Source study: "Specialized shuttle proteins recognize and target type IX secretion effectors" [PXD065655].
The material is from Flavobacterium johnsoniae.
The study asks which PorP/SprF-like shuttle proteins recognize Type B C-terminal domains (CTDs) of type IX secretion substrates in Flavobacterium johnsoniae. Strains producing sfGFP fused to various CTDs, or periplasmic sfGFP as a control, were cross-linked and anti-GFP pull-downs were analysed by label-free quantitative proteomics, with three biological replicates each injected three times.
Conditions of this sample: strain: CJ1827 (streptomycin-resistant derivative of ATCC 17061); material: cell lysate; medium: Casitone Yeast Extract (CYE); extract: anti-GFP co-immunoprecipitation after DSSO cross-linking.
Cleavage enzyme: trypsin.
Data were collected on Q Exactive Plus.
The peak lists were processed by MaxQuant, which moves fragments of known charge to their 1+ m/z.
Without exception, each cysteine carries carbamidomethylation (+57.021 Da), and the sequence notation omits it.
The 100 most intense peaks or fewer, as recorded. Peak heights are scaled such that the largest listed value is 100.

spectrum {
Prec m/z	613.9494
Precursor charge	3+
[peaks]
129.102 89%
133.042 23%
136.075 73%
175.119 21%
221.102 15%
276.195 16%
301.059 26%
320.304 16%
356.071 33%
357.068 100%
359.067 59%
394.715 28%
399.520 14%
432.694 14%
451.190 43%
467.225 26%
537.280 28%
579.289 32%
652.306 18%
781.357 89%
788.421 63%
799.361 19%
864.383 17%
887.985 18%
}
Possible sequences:
1. SPHNYSIIM(ox)EDSQFR | fairly confident
PTMs: oxidation on M9 | Calculated mass: 1838.8257 Da | Precursor mass error: +0.3 ppm | Share of listed intensity explained: 28% | Cleavages seen: 4 of 14 | Species: Flavobacterium johnsoniae | Stretches of unproven order: S1-M9, S12-F14
Ion assignments:
- immonium Y, 136.075
- y1, 175.119
- y4, 537.280
- y5, 652.306
- y6, 781.357
- y7-CH4SO, 864.383